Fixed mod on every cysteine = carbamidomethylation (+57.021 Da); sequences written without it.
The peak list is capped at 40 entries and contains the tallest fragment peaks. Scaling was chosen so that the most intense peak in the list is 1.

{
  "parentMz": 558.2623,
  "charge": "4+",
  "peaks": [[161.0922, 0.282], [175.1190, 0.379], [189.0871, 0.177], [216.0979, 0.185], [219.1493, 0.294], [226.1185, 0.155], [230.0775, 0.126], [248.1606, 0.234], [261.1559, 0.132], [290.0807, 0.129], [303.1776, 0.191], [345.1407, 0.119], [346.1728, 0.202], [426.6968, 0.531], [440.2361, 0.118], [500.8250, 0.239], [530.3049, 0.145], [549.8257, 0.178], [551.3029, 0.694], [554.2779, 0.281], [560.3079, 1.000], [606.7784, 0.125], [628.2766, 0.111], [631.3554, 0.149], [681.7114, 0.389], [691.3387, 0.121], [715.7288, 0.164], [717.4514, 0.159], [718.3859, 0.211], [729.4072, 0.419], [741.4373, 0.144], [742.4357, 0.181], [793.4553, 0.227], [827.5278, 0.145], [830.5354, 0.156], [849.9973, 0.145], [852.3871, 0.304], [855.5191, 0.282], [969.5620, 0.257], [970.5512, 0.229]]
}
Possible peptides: no reliable match
Precursor neutral mass: 2229.020 Da

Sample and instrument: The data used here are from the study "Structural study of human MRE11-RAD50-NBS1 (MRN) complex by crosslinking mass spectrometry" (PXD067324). This sample is of Homo sapiens origin. Sample conditions: material: purified recombinant MRN complex with ATM and DNA; strain: Expi293F (expression host); treatment: BS3 crosslinking with 80 bp dsDNA, ATP and ATM; extract: in-gel trypsin digest. Proteins were proteolysed with trypsin. Spectra from Orbitrap Exploris 480. The software merged each recognised isotope cluster into one peak at charge 1.